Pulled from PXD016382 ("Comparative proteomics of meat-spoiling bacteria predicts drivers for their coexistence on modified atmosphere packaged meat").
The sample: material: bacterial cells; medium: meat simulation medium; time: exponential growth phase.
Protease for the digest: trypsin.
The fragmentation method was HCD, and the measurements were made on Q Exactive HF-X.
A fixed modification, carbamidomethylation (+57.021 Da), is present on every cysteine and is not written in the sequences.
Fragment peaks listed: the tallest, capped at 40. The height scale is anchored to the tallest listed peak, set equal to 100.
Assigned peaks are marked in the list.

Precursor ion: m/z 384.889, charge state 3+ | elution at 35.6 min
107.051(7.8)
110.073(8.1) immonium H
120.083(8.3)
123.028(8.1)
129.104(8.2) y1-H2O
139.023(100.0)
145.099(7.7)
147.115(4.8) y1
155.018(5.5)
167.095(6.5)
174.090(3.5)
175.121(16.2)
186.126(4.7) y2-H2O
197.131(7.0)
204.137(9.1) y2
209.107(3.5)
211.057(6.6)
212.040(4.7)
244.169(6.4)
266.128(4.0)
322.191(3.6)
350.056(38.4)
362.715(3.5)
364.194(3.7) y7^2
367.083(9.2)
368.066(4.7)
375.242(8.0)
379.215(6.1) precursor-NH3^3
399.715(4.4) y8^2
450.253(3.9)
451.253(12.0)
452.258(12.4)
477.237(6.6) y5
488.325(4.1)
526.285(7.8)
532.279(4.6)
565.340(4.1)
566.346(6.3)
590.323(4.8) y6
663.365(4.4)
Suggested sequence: QLIAHISADGK, 0.90
Calculated monoisotopic mass: 1151.6299 Da; Species: Carnobacterium maltaromaticum; Order taken from the database: Q1-I3, S7-D9